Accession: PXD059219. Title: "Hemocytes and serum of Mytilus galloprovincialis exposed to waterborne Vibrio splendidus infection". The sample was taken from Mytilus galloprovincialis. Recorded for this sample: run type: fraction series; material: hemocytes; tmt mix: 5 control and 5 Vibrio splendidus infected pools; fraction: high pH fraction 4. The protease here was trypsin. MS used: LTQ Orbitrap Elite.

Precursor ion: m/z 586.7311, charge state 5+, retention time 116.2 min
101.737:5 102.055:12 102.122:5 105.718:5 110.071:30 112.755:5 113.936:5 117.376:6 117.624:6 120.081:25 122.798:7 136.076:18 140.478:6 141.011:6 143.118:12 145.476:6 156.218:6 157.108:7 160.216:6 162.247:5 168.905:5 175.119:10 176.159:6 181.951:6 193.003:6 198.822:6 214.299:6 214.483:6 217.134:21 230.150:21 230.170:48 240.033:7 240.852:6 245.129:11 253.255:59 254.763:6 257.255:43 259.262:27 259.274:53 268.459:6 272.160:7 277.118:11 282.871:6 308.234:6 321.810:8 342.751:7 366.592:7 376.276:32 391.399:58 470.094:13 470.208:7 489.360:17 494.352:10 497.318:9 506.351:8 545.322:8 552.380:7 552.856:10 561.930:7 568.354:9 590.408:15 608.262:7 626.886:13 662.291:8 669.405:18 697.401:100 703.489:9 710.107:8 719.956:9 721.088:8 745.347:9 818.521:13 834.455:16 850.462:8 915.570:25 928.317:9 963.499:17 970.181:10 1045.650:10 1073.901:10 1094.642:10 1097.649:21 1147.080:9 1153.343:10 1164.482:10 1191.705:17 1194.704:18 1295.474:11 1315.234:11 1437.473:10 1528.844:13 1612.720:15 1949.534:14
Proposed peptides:
* RQIVAEHEFEAGTLPFEELK[TMT6plex]K[TMT6plex] (0.85)
* something unlisted (0.15)
PTMs: a TMT 6/10/11-plex tag on K20 and a TMT 6/10/11-plex tag on K21
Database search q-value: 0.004
Fragment ions: 697.401 (b6) | 230.170 (tag ion) | 376.276 (y1) | 110.071 (H immonium) | 120.081 (F immonium) | 669.405 (a6) | 963.499 (b8) | 834.455 (b7) | 102.055 (E immonium) | 552.856 (y5++) | 568.354 (b5) | 497.318 (b4)